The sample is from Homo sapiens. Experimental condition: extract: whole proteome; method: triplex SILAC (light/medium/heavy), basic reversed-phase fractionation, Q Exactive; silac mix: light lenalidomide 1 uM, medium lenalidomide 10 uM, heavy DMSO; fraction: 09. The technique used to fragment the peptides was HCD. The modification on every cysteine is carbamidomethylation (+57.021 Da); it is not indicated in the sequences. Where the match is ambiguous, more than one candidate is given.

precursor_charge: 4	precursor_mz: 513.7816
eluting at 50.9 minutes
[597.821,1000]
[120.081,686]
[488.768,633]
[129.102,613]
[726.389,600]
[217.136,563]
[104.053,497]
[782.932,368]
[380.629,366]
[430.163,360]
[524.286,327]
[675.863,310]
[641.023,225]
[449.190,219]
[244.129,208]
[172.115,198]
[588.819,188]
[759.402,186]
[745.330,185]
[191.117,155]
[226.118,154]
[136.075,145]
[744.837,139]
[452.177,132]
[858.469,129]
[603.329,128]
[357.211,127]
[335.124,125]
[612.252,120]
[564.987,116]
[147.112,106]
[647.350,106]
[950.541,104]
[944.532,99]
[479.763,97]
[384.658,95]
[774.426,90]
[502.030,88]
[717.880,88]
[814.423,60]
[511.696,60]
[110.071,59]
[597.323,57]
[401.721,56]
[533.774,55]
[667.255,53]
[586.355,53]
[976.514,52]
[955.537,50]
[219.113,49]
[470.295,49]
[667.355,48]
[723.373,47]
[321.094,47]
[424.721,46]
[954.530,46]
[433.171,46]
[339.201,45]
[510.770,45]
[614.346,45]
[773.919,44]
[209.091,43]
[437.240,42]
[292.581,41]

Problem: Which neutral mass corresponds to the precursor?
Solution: Evaluating 4 × (m/z − 1.00728) gives 2051.097 Da.

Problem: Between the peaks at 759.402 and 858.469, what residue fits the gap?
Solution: It works out to 99.067, which fits valine (V) (residue mass 99.068).

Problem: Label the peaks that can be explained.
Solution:
597.821,y11(2+)
120.081,immonium F
488.768,y9(2+)
129.102,y1-H2O
726.389,y14(2+)
217.136,a2
104.053,immonium M
782.932,y15(2+)
524.286,y10(2+)
675.863,y13(2+)
641.023,y18(3+)
244.129,internal DK
588.819,y11-H2O(2+)
759.402,b7
191.117,y3(2+)
858.469,b8
603.329,y17(3+)
357.211,internal LDK
564.987,y16(3+)
147.112,y1
647.350,y12(2+)
479.763,y9-H2O(2+)
717.880,y14-NH3(2+)
110.071,immonium H
219.113,internal FA
470.295,internal LDKL
667.355,y13-NH3(2+)
723.373,y7
773.919,y15-H2O(2+)

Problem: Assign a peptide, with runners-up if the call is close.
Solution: MLDKLTGVFAPRPSTGPHK, confident, 99%